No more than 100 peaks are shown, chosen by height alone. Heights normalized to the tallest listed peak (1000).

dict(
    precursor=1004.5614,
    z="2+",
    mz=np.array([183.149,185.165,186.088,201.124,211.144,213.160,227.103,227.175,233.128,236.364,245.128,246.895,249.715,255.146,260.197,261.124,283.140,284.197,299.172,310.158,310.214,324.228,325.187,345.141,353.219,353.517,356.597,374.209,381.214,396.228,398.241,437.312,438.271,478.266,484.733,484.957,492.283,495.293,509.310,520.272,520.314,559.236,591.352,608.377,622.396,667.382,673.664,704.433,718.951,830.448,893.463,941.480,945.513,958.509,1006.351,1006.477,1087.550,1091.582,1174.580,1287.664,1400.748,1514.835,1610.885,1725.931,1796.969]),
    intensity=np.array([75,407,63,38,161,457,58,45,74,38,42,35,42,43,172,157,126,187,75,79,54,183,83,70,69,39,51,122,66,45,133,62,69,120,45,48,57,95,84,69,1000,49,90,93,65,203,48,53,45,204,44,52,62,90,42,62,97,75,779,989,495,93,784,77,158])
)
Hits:
1. VIANPLLLSEQYFPYLK, probability 0.99
PTMs: none
Chemical formula: C98H150N20O25
Calculated monoisotopic mass: 2007.1081 Da
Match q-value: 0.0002
Protein: Protein transport protein SEC1 (SEC1, P30619)
Residues: 524-540
Stretches of unproven order: V1-I2, P14-Y15, L16-K17
Identified fragments:
260.197	y2
520.314	y4
667.382	y5
830.448	y6
958.509	y7
1087.550	y8
1174.580	y9
1287.664	y10
1400.748	y11
1610.885	y13
213.160	b2
284.197	b3
398.241	b4
495.293	b5
608.377	b6
941.480	y7-NH3
381.214	b4-NH3
478.266	b5-NH3
591.352	b6-NH3
704.433	b7-NH3
185.165	a2
183.149	internal PL-CO
186.088	internal AN
201.124	internal LS
211.144	internal PL
227.175	internal LL
233.128	internal PY-CO
245.128	internal FP
261.124	internal PY
283.140	internal ANP
299.172	internal IAN
324.228	internal PLL
325.187	internal NPL
345.141	internal SEQ
374.209	internal PYL
396.228	internal IANP
437.312	internal PLLL
438.271	internal NPLL

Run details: The analysed material came from Saccharomyces cerevisiae. Conditions of this sample: material: affinity pull-down eluate. Enzyme: trypsin. The instrument used was Orbitrap Fusion Lumos. The peak lists were processed by MaxQuant, which moves fragments of known charge to their 1+ m/z.